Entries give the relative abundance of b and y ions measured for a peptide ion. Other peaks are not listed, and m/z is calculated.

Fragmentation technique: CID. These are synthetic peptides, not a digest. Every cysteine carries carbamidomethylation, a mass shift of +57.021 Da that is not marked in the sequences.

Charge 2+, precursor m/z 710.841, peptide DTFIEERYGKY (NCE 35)
217.082[3] b2+
310.176[7] y2+
364.150[28] b3+
367.198[7] y3+
408.206[1] y6++
472.727[3] y7++
477.234[13] b4+
529.269[27] y8++
530.261[14] y4+
602.803[63] y9++
606.277[10] b5+
620.304[12] b10++
653.327[70] y10++
686.362[32] y5+
735.320[4] b6+
815.405[53] y6+
891.421[26] b7+
944.447[100] y7+
1054.484[22] b8+
1057.531[38] y8+
1111.505[30] b9+
1204.600[10] y9+
1239.600[8] b10+

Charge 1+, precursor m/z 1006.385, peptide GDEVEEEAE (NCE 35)
477.183[3] y4+
530.209[3] b5+
606.225[4] y5+
659.252[11] b6+
705.294[1] y6+
788.294[32] b7+
859.332[100] b8+

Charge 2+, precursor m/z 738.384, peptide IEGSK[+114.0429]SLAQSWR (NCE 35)
243.134[4] b2+
300.155[3] b3+
361.198[16] y2+
387.187[9] b4+
448.230[57] y3+
514.772[2] b9++
545.294[12] y8++
558.288[3] b10++
576.289[50] y4+
588.810[15] y9++
617.320[100] y10++
629.325[18] b5+
647.326[66] y5+
681.842[69] y11++
716.357[14] b6+
760.410[28] y6+
829.441[27] b7+
847.442[77] y7+
900.479[24] b8+
1028.537[24] b9+
1089.580[12] y8+
1115.569[9] b10+
1176.612[3] y9+
1233.633[17] y10+
1301.648[8] b11+

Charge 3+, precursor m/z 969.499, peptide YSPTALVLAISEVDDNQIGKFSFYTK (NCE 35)
520.240[3] b5+
633.324[6] b6+
645.324[3] y5+
666.851[9] y11++
724.364[6] y12++
732.393[9] b7+
781.878[6] y13++
831.412[12] y14++
845.477[9] b8+
895.933[33] y15++
916.514[15] b9+
939.449[52] y16++
995.991[52] y17++
1029.598[9] b10+
1031.510[70] y18++
1088.052[76] y19++
1090.593[3] y9+
1116.630[3] b11+
1137.586[61] y20++
1194.128[67] y21++
1229.647[27] y22++
1248.636[3] b23++
1280.171[6] y23++
1328.697[100] y24++
1330.168[58] b24++
1332.695[3] y11+
1372.213[6] y25++

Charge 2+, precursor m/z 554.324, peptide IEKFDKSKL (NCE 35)
243.134[12] b2+
260.197[3] y2+
347.229[4] y3+
369.213[1] y6++
371.229[4] b3+
424.729[6] b7++
433.261[54] y7++
475.324[21] y4+
488.777[100] b8++
497.782[49] y8++
518.297[9] b4+
590.351[10] y5+
633.324[15] b5+
737.419[30] y6+
761.419[8] b6+
848.451[5] b7+
865.514[27] y7+
976.546[2] b8+
994.557[3] y8+

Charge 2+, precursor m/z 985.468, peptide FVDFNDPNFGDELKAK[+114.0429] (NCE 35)
332.193[9] y2+
362.171[7] b3+
460.288[12] y3+
509.239[2] b4+
573.372[8] y4+
616.817[8] y10++
623.282[4] b5+
674.331[2] y11++
702.414[11] y5+
731.352[3] y12++
738.309[28] b6+
804.886[20] y13++
817.441[4] y6+
835.362[1] b7+
855.394[2] b15++
862.400[25] y14++
874.463[21] y7+
911.934[2] y15++
949.405[4] b8+
1021.531[9] y8+
1096.473[7] b9+
1135.574[4] y9+
1153.495[1] b10+
1232.627[100] y10+
1268.522[6] b11+
1347.654[16] y11+
1397.564[3] b12+
1461.697[10] y12+
1510.649[7] b13+
1608.765[2] y13+
1638.743[6] b14+
1709.781[9] b15+
1723.792[2] y14+

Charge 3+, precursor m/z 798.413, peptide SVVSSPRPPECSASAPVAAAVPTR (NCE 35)
286.176[2] b3+
343.203[1] y7++
373.208[19] b4+
441.264[25] y9++
460.240[1] b5+
472.288[20] y4+
476.782[3] y10++
543.325[14] y5+
598.790[2] b11++
614.362[17] y6+
642.306[1] b12++
677.825[11] b13++
685.399[14] y7+
713.394[7] b7+
721.341[7] b14++
756.859[67] b15++
784.468[4] y8+
840.922[6] y17++
854.920[9] b17++
881.520[100] y9+
890.438[16] b18++
918.973[1] y18++
925.957[16] b19++
952.557[15] y10+
961.475[31] b20++
967.499[50] y19++
1011.010[52] b21++
1036.542[2] b10+
1039.589[10] y11+
1054.531[34] y21++
1104.066[23] y22++
1110.627[2] y12+
1197.659[1] y13+
1354.642[1] b13+
1512.711[9] b15+

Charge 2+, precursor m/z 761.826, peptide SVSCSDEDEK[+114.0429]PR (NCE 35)
272.172[22] y2+
274.140[1] b3+
434.170[1] b4+
514.310[24] y3+
545.244[2] y8++
625.259[15] y9++
626.243[1] b10++
636.229[8] b6+
643.352[25] y4+
668.775[100] y10++
718.310[6] y11++
880.299[9] b8+
887.422[16] y6+
1002.449[13] y7+
1009.341[4] b9+
1089.481[22] y8+
1249.511[4] y9+
1251.479[21] b10+
1336.543[5] y10+

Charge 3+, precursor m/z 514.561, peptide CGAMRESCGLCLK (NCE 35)
218.059[12] b2+
260.197[2] y2+
289.096[28] b3+
353.144[5] b6++
375.685[9] y6++
396.660[12] b7++
419.202[5] y7++
420.228[12] y3+
483.723[2] y8++
505.186[30] b9++
533.312[7] y4+
561.773[23] y9++
576.238[2] b5+
590.333[42] y5+
627.294[58] y10++
641.743[5] b11++
662.812[100] y11++
691.323[58] y12++
698.285[5] b12++
705.281[2] b6+
750.364[16] y6+
792.313[5] b7+
837.396[9] y7+

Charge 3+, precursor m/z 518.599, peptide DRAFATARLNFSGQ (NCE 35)
147.076[2] y1+
204.098[9] y2+
291.130[11] y3+
438.198[13] y4+
445.236[17] b8++
446.735[3] y8++
490.241[4] b4+
497.259[8] y9++
501.778[13] b9++
552.241[3] y5+
558.799[28] b10++
561.278[2] b5+
606.312[1] y11++
632.333[83] b11++
641.831[1] y12++
662.326[2] b6+
665.325[4] y6+
675.849[65] b12++
704.360[100] b13++
719.881[2] y13++
889.464[1] b8+

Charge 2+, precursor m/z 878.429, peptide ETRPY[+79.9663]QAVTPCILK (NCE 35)
260.197[4] y2+
373.281[6] y3+
387.199[29] b3+
415.744[5] y7++
451.262[3] y8++
463.692[3] b7++
484.251[8] b4+
513.226[9] b8++
515.292[4] y9++
533.312[11] y4+
612.276[5] b10++
630.364[100] y5+
636.807[13] y10++
685.333[6] y11++
692.292[3] b11++
727.281[12] b5+
731.412[56] y6+
748.834[10] b12++
763.383[19] y12++
805.376[13] b13++
813.907[36] y13++
830.480[70] y7+
855.340[37] b6+
901.518[9] y8+
926.377[2] b7+
1025.445[20] b8+
1029.576[18] y9+
1126.493[13] b9+
1223.546[3] b10+
1369.659[83] y11+
1496.660[5] b12+
1609.744[5] b13+

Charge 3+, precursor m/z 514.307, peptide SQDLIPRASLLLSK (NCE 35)
216.098[17] b2+
331.125[6] b3+
444.209[5] b4+
460.313[3] y4+
492.814[27] y9++
549.356[12] y10++
557.293[4] b5+
573.397[1] y5+
605.898[15] y11++
654.346[3] b6+
663.411[100] y12++
697.904[1] b13++
727.440[1] y13++

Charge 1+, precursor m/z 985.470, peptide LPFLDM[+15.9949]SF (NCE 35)
358.213[9] b3+
400.154[5] y3+
471.297[11] b4+
515.181[5] y4+
586.324[45] b5+
628.265[19] y5+
733.359[35] b6+
775.333[34] y6+
820.391[100] b7+
872.386[48] y7+

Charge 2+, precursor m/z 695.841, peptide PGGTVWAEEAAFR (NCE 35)
212.103[4] b3+
313.151[7] b4+
322.187[4] y2+
393.224[6] y3+
412.219[9] b5+
464.262[11] y4+
593.304[15] y5+
598.298[12] b6+
669.336[6] b7+
722.347[27] y6+
793.384[58] y7+
798.378[5] b8+
927.421[5] b9+
979.463[100] y8+
998.458[3] b10+
1069.495[3] b11+
1078.532[19] y9+
1179.579[3] y10+
1216.563[2] b12+
1236.601[5] y11+
1293.622[5] y12+